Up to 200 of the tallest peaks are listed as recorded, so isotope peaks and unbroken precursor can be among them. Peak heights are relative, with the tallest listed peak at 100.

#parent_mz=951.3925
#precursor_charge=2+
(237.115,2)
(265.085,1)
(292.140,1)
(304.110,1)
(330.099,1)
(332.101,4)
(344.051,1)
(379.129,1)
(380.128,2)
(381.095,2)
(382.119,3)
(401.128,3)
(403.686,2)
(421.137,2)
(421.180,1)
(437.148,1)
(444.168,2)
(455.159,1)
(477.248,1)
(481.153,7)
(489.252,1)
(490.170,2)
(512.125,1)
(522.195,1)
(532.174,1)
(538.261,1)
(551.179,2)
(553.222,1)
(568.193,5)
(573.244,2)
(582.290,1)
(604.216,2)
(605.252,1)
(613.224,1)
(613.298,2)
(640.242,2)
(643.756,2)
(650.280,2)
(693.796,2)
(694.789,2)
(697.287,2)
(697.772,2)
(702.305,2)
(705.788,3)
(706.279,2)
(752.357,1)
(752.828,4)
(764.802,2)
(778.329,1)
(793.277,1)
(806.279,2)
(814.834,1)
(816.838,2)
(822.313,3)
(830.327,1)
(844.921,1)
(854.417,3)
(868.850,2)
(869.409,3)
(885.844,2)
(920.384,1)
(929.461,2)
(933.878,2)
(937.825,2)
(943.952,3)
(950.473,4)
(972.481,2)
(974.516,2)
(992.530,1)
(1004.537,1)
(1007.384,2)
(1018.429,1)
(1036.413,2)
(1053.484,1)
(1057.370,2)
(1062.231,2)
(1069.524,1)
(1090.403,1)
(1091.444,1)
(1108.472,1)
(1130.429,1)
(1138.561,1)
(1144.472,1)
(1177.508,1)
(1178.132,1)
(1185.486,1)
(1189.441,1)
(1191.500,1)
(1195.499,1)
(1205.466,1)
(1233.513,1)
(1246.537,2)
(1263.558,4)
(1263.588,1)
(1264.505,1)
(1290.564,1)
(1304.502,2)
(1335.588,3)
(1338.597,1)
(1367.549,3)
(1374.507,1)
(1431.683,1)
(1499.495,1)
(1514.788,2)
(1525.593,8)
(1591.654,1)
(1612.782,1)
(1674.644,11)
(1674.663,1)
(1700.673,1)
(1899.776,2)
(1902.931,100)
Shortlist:
* LNPYKNDDTDSASTDDM [70%]
Precursor neutral mass: 1900.770 Da
Marked peaks:
265.085,y2
481.153,y4
568.193,y5
702.305,b13-H2O 2+
752.828,b14-H2O 2+
885.844,y16-H2O 2+
1057.370,y10
1246.537,b11-NH3
1263.558,b11
1674.644,y15

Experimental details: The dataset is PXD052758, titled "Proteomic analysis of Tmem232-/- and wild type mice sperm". The sample was obtained from Mus musculus. Sample details: material: sperm from caudal epididymis; time: 8 weeks old; multiplexed genotypes: Tmem232 knockout and wild type. Digestion enzyme: trypsin. The mass spectrometer was timsTOF Pro. Fragments with a clear isotope pattern were recalculated as singly charged ions.